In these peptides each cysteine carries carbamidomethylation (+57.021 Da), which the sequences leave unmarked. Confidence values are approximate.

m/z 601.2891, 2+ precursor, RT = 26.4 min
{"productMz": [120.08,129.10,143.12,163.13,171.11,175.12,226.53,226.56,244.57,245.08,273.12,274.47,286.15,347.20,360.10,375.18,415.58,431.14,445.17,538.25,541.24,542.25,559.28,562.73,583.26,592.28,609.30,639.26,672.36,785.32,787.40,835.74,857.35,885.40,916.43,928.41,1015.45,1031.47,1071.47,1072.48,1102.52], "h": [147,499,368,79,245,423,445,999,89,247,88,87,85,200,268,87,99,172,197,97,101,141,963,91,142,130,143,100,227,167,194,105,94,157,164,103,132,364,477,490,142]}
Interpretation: VADEDIPDTAR, almost certain
PTMs: none
Formula: C49H80N14O21
Monoisotopic mass: 1200.5622 Da
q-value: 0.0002
From protein: PARP-type domain-containing protein (FOMPIDRAFT_1038644, S8DV25)
Position in protein: 103-113
Assignments: 559.28 (y5), 175.12 (y1), 143.12 (a2), 1031.47 (y9), 360.10 (int. DED), 171.11 (b2), 672.36 (y6), 347.20 (y3), 787.40 (y7), 431.14 (int. ADED), 916.43 (y8), 1102.52 (y10), 542.25 (y5-17), 592.28 (p-18^2), 286.15 (b3)

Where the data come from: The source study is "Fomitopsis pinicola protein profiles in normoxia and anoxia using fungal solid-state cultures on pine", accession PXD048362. The sample is from Fomitopsis pinicola. Proteins were digested with trypsin. Source instrument: Orbitrap Exploris 480.